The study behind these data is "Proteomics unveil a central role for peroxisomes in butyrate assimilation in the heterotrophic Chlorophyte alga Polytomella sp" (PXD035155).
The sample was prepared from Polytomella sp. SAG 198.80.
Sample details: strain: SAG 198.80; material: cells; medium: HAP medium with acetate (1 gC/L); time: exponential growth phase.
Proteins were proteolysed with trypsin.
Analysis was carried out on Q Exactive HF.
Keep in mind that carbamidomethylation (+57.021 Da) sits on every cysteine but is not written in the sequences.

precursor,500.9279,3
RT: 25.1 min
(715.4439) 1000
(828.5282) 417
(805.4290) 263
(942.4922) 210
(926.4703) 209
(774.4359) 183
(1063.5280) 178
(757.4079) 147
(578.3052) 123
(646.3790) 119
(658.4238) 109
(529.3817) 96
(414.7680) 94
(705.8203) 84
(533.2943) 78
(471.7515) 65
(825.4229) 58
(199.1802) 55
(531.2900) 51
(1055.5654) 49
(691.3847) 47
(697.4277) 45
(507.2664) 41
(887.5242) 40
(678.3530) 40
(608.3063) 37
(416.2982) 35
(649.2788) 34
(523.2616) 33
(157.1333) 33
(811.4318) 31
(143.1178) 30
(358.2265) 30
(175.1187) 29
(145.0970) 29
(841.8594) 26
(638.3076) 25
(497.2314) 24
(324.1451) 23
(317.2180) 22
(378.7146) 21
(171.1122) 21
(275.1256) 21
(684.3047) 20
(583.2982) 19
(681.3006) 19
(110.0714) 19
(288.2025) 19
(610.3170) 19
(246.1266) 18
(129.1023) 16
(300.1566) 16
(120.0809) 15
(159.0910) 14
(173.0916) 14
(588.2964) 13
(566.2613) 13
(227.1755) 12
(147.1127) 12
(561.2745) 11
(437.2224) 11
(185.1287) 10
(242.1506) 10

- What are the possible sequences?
  TALCIHNIAFQGR
Reliability: near certain

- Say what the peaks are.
  * 110.0714 = immonium H
* 120.0809 = immonium F
* 145.0970 = a2
* 173.0916 = b2
* 175.1187 = y1
* 471.7515 = y8^2
* 507.2664 = y4
* 561.2745 = y5-NH3
* 578.3052 = y5
* 608.3063 = y10^2
* 691.3847 = y6
* 805.4290 = y7
* 942.4922 = y8
* 1055.5654 = y9

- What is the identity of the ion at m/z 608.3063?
  The ion at m/z 608.3063 is y10^2, corresponding to the last 10 residues (CIHNIAFQGR), charge 2+.

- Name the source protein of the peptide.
  Starch synthase, chloroplastic/amyloplastic (PPAR00522_LOCUS4721, A0A7S0USV1, Polytomella parva), residues 266 to 278.

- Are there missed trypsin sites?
  Zero.